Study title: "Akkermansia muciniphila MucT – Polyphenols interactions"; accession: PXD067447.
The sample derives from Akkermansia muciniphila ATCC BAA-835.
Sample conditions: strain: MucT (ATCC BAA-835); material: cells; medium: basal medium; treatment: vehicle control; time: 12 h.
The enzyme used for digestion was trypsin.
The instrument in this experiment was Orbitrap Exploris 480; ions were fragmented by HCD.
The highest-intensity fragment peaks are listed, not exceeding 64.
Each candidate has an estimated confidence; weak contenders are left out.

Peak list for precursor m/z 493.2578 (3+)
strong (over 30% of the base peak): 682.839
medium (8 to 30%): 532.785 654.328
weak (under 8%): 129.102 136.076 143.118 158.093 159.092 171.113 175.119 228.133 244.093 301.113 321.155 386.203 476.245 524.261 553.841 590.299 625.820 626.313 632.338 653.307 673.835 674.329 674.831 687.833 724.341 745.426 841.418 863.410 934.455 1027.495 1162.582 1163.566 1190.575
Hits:
* LGGADIARAEWYR (confident, 99%)
Chemical formula: C66H100N20O19 | Precursor error: +2.8 ppm | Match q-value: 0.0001 | Source protein: Small ribosomal subunit protein uS3 (rpsC, B2UMT3) | Position in protein: 159-171 | Organism: Akkermansia muciniphila | Order not fixed by the main ion series: A7-R8, W11-Y12
Annotated peaks: 682.839: y12++, 654.328: y11++, 532.785: y8++, 590.299: y9++, 171.113: b2, 175.119: y1, 934.455: y7-NH3, 524.261: y3, 143.118: a2, 625.820: y10++, 476.245: y7++, 724.341: y5, 301.113: internal-GGAD, 228.133: b3, 863.410: y6-NH3, 674.831: y12-NH3++ isotope, 674.329: y12-NH3++, 136.076: Imm-Y, 321.155: y2-NH3, 244.093: internal-GAD, 159.092: Imm-W, 673.835: y12-H2O++, 653.307: y4, 158.093: y1-NH3